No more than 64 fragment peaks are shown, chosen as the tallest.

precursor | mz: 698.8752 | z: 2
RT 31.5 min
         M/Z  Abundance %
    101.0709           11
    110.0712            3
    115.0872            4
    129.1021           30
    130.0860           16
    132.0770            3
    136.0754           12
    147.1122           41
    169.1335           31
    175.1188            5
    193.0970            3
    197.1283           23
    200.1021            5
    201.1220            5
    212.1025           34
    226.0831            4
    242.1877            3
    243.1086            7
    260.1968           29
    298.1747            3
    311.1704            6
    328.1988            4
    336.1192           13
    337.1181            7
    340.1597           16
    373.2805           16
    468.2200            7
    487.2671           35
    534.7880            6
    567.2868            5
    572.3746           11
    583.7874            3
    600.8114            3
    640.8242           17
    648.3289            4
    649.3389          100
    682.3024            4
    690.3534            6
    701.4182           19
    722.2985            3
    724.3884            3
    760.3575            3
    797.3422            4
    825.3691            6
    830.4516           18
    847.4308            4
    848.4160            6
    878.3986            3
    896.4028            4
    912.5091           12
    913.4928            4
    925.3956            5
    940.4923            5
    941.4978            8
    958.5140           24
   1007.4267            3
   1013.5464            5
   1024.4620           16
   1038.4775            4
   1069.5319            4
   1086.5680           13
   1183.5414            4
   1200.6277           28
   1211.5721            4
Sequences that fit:
1) VPNQQEEAQLLK, 99%
Elemental formula: C60H101N17O21 | Monoisotopic mass: 1395.7358 Da | Explained intensity: 77% | Source protein: Importin-beta N-terminal domain-containing protein (TGGT1_222380, A0A125YMQ8) | Protein's organism: Toxoplasma gondii | Observed mass: 1395.736 Da
Peak labels:
mz,ion
147.1122,y1
260.1968,y2
373.2805,y3
572.3746,y5
701.4182,y6
830.4516,y7
958.5140,y8
1086.5680,y9
1200.6277,y10
600.8114,y10^2
649.3389,y11^2
197.1283,b2
311.1704,b3
567.2868,b5
825.3691,b7
896.4028,b8
1024.4620,b9
129.1021,y1-H2O
130.0860,y1-NH3
242.1877,y2-H2O
940.4923,y8-H2O
941.4978,y8-NH3
1069.5319,y9-NH3
534.7880,y9-H2O^2
640.8242,y11-NH3^2
878.3986,b8-H2O
1007.4267,b9-NH3
169.1335,a2
690.3534,precursor-NH3^2
200.1021,int(AQ)
212.1025,int(PN)
243.1086,int(NQ)
340.1597,int(PNQ)
468.2200,int(PNQQ)
101.0709,immonium Q

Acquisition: The origin of the sample is Toxoplasma gondii GT1. The proteins had been digested by trypsin. Spectra were acquired on Q Exactive Plus.